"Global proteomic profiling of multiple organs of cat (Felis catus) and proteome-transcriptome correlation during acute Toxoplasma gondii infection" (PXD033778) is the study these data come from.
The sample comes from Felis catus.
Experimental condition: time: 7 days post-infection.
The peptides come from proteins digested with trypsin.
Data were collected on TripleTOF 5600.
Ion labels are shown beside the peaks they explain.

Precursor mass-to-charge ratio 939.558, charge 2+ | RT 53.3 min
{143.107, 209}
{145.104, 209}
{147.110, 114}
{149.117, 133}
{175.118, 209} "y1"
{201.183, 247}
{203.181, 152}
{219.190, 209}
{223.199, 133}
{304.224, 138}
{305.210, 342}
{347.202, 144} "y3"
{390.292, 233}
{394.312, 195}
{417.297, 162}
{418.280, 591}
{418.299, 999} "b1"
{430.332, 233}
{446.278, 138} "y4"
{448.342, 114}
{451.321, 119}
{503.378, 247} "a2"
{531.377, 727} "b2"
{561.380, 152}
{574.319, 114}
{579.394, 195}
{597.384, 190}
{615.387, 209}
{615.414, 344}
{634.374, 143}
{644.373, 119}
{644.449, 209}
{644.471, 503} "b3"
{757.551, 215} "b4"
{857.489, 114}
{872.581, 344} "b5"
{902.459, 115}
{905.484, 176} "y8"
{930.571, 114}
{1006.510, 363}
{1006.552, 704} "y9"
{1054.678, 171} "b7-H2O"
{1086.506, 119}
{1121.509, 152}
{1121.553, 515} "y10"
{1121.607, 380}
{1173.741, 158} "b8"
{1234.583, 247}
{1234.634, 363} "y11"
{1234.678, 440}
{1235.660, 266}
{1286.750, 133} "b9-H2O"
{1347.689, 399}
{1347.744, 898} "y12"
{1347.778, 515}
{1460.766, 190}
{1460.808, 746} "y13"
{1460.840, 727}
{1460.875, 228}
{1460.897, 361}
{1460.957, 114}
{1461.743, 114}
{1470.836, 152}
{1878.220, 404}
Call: (+304.21)-LLLLDTVTMQVTAR
Match probability: 99%
Share of listed intensity explained: 41%
Bond coverage: 10 of 13
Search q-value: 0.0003
Protein's organism: Felis catus
Residues the ladder does not order: V7-T8, M9-Q10, T12-A13